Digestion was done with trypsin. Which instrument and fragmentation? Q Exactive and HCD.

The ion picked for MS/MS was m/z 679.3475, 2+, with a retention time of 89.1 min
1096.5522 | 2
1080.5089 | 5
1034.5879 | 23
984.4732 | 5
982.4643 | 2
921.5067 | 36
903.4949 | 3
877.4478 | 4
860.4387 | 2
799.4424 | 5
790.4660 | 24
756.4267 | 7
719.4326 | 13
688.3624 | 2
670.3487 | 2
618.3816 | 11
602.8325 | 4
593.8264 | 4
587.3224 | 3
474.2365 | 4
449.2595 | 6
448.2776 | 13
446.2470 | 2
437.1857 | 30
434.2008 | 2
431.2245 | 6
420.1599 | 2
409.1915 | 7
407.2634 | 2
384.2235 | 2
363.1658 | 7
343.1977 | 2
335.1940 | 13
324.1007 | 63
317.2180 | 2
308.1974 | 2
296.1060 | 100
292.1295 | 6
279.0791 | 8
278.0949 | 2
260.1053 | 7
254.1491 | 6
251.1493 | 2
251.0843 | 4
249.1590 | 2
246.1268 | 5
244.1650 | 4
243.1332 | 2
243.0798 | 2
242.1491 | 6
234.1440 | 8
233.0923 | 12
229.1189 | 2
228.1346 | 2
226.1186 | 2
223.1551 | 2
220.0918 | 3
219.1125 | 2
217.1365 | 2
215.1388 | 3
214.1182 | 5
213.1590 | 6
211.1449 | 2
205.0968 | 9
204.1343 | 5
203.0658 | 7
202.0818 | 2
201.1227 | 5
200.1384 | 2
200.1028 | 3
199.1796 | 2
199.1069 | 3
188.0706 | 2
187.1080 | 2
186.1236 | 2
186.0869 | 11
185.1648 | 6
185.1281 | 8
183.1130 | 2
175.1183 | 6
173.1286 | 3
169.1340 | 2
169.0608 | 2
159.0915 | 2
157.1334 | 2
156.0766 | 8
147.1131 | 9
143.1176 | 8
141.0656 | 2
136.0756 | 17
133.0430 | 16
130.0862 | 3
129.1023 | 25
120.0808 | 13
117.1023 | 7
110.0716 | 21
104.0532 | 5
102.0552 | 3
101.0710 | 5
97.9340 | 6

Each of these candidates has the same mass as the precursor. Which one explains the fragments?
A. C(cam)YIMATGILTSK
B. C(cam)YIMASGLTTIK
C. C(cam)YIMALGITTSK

Best fit: A

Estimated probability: 99%
Explained peaks:
296.11  a2
324.10  b2
921.51  y9
437.19  b3
129.10  y1-18
790.47  y8
1034.59  y10
136.08  immonium Y
133.04  a1
719.43  y7
335.19  y3
448.28  y4
618.38  y6
147.11  y1
234.14  y2
409.19  a3
104.05  immonium M
215.14  int. LT
903.49  y9-18
130.09  y1-17
343.20  int. ATGI
670.35  precursor-18^2+